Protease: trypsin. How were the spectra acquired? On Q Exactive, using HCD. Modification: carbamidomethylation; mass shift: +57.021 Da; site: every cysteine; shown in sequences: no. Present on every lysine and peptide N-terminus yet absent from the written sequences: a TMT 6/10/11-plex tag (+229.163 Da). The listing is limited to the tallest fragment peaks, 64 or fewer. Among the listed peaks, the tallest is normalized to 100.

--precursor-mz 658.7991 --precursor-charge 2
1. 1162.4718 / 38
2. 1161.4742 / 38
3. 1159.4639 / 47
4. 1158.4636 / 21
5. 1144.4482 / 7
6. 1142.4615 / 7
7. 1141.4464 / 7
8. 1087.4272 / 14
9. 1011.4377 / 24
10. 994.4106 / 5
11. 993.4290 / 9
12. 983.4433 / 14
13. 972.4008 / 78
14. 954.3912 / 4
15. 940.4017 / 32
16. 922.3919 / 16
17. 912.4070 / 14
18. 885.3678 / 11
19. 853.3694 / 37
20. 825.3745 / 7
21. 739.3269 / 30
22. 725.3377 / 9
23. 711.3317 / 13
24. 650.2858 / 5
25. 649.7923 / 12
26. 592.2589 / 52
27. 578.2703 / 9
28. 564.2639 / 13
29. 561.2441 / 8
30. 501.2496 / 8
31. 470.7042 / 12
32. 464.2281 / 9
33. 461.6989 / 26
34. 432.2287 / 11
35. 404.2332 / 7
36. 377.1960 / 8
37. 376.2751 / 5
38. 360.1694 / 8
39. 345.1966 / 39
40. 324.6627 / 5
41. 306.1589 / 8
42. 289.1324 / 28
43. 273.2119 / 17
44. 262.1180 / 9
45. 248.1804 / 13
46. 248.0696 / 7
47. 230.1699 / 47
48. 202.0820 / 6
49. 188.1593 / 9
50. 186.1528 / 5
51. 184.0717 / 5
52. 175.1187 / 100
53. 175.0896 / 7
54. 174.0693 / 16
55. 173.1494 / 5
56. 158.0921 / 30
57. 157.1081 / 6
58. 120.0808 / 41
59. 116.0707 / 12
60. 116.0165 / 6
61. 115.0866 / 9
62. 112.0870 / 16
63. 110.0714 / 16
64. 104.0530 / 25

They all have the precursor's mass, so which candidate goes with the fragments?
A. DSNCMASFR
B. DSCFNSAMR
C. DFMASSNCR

Option B. Tally of matched b and y ions: 6 for A, 15 for B and 4 for C.

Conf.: secure, 99%
Annotated peaks: 104.05 is M immonium, 112.09 is R-17 immonium, 120.08 is F immonium, 157.11 is y1-18, 158.09 is y1-17, 175.12 is y1, 184.07 is internal-NS-18, 202.08 is internal-NS, 230.17 is tag ion, 248.07 is internal-SC, 262.12 is internal-FN, 289.13 is y2-17, 306.16 is y2, 345.20 is b1, 360.17 is y3-17, 377.20 is y3, 404.23 is a2, 432.23 is b2, 464.23 is y4, 561.24 is y5-17, 564.26 is a3, 578.27 is y5, 592.26 is b3, 649.79 is parent-18^2+, 650.29 is parent-17^2+, 711.33 is a4, 725.34 is y6, 739.33 is b4, 825.37 is a5, 853.37 is b5, 885.37 is y7, 912.41 is a6, 922.39 is b6-18, 940.40 is b6, 954.39 is y8-18, 972.40 is y8, 983.44 is a7, 993.43 is b7-18, 994.41 is b7-17, 1011.44 is b7